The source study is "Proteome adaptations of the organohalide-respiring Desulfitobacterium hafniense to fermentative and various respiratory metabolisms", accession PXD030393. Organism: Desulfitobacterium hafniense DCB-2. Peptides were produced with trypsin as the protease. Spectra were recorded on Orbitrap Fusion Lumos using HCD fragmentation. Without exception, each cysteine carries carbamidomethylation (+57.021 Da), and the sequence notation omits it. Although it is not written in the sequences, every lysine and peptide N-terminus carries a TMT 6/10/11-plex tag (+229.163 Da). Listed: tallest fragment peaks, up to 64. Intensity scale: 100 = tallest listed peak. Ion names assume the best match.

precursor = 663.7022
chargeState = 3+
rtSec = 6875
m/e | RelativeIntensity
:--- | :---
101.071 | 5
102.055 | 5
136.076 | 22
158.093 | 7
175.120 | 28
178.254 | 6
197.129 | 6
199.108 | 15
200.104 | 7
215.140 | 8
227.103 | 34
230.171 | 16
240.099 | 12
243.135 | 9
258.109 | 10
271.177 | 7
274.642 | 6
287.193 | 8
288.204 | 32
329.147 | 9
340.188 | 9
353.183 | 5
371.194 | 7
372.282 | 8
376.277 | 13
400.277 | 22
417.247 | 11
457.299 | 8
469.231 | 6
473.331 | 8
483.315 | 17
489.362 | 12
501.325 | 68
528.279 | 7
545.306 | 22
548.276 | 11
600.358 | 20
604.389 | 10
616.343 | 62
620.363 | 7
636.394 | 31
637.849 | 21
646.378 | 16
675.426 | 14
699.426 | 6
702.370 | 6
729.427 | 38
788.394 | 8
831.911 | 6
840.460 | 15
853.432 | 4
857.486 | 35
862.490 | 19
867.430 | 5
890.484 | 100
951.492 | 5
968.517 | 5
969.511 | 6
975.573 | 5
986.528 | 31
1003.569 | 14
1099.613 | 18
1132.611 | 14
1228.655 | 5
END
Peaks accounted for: 890.48 (b6); 501.33 (b3); 616.34 (y5); 729.43 (y6); 857.49 (y7); 227.10 (PE internal); 288.20 (y2); 986.53 (y8); 175.12 (y1); 136.08 (immonium Y); 400.28 (b2); 545.31 (y4); 862.49 (a6); 1099.61 (y9); 483.32 (b3-H2O); 230.17 (intact tag); 646.38 (b4-H2O); 840.46 (y7-NH3); 199.11 (PE-CO internal); 1003.57 (b7); 1132.61 (b8); 240.10 (EQ-H2O internal); 417.25 (y3); 258.11 (EQ internal); 243.14 (EL internal); 329.15 (AQE internal); 340.19 (PEL internal); 287.19 (b1); 215.14 (LT internal); 372.28 (a2); 473.33 (a3); 271.18 (y2-NH3); 371.19 (LEQ internal); 200.10 (AQ internal); 158.09 (y1-NH3); 528.28 (y4-NH3); 197.13 (LT-H2O internal); 969.51 (y8-NH3); 469.23 (PELE internal); 1228.66 (y10); 353.18 (LEQ-H2O internal); 968.52 (y8-H2O); 975.57 (a7); 101.07 (immonium Q); 102.06 (immonium E)
Interpretation: GLTYPELEQLAQEIR
Certainty: very strong
Mods: only the fixed ones
Mass error: +3.3 ppm
Bond coverage: 13 of 14
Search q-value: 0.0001
Protein match: 1-deoxy-D-xylulose-5-phosphate synthase (dxs, B8FQ45)
Position in protein: 15-29
Taxon: Desulfitobacterium hafniense
Observed mass: 1988.085 Da
Order taken from the database: Y4-P5